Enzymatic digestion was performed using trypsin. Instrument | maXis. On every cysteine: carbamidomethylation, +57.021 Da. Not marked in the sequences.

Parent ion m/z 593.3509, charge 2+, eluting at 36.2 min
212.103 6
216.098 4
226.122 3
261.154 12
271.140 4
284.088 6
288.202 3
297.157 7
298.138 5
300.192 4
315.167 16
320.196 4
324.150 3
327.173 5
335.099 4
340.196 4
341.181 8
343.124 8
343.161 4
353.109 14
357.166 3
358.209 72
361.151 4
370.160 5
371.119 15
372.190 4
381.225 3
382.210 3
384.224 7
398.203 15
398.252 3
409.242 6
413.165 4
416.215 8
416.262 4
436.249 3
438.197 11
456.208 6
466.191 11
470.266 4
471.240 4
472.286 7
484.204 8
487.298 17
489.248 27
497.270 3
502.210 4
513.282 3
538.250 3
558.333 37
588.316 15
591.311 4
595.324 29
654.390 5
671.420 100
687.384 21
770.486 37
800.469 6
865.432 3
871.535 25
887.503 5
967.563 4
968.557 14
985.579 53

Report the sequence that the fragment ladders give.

Precursor m/z 593.3509 at 2+ works out to 1184.687 Da neutral mass.

The y-ion series, read from the C-terminus, with a start of 19.018 (water plus a proton):
y2 288.202: +269.184 = maybe L/I + R; order not shown
y3 416.262: +128.060 = Q
y4 487.298: +71.036 = A
y5 558.333: +71.035 = A
y6 671.420: +113.087 = L/I
y7 770.486: +99.066 = V
y8 871.535: +101.049 = T
y9 985.579: +114.044 = N
Remainder from the last y ion to MH+: 200.12 = maybe L/I + S, or T + V; order not shown

Reading the b ions from the N-terminus, with a proton (1.007) as the start:
b ion 315.167: +314.160 = maybe K + W; order not shown
b ion 416.215: +101.048 = T

What the steps support is (200.12 Da)NTVLAAQ(269.184 Da); they leave the rest open. I and L are not distinguished.

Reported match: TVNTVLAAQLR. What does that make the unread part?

200.12 = TV (calculated 200.116)
269.184 = LR (calculated 269.185)
Calculated mass 1184.688 Da; observed 1184.687 Da.

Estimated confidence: firm
Peaks accounted for:
ion	m/z
y6+	671.42
y9+	985.58
y7+	770.49
y5+	558.33
y8+	871.54
y4+	487.30
b3+	315.17
b4-H2O+	398.20
y9-NH3+	968.56
b4+	416.22
int(LAAQ)	384.22
b3-H2O+	297.16
y6-NH3+	654.39
b3-NH3+	298.14
int(AAQ)	271.14
int(NT)	216.10
y4-NH3+	470.27
y3+	416.26
y9-H2O+	967.56
b5-H2O+	497.27
y2+	288.20
y3-H2O+	398.25